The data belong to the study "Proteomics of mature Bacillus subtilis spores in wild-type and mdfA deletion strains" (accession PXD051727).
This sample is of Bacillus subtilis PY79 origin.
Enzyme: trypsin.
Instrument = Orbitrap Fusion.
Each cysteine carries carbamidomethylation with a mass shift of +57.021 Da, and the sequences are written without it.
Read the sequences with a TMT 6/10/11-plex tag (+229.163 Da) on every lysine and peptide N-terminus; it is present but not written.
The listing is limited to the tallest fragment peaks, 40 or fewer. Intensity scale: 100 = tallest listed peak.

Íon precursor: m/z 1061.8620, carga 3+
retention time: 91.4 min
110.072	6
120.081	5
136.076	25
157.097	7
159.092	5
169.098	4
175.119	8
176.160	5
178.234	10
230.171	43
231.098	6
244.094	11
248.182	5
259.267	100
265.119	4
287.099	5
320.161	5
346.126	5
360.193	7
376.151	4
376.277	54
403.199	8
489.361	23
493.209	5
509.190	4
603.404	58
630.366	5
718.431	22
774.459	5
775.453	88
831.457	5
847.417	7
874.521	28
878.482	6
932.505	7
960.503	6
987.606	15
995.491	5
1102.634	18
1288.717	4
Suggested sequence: LATDCGIPEENCFIM(+15.99)DNGEVLALK (weak)
Measured neutral mass: 3182.564 Da
Peak assignments:
120.081: imm F
230.171: cleaved tag
376.277: y1
489.361: y2
630.366: b4
847.417: b6
932.505: a7
960.503: b7